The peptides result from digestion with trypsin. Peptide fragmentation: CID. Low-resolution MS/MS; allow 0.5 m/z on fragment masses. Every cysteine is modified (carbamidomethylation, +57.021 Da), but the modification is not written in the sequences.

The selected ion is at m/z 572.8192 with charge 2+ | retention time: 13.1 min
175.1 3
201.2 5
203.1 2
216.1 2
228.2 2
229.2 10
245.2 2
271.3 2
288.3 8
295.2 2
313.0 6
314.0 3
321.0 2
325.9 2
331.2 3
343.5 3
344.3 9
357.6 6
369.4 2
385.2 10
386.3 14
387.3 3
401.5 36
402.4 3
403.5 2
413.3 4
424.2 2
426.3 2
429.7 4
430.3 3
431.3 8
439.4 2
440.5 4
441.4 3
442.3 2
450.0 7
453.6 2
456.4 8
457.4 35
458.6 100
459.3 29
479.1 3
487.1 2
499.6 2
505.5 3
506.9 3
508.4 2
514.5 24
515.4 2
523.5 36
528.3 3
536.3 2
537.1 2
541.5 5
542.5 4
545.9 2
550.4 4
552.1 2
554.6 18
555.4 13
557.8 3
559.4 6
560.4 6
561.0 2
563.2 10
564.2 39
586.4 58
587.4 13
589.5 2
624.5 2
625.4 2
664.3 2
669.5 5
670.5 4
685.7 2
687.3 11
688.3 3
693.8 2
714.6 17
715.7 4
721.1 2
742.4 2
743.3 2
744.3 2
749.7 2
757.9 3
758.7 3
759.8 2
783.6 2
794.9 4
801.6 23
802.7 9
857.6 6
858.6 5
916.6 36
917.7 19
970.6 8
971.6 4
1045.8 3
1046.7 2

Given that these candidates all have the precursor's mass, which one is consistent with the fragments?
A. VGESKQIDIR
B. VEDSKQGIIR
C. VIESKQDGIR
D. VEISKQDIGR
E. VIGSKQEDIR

Answer: B

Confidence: 99%
Annotated peaks: y1 = 175.1 | y2 = 288.3 | y5 = 586.4 | y6 = 714.6 | y7 = 801.6 | y8 = 916.6 | y9(2+) = 523.5 | b2 = 229.2 | b3 = 344.3 | b4 = 431.3 | b5 = 559.4 | b6 = 687.3 | b8 = 857.6 | b9 = 970.6 | y2-17 = 271.3 | y7-18 = 783.6 | y9-18(2+) = 514.5 | b4-18 = 413.3 | b6-18 = 669.5 | a2 = 201.2 | y3 or y7(2+) = 401.5 | y8(2+) or y4 = 458.6 | p-18(2+) = 564.2 | y5 isotope = 587.4 | b6 isotope = 688.3 | y6 isotope = 715.7 | y7 isotope = 802.7 | y8 isotope = 917.7 | b9 isotope = 971.6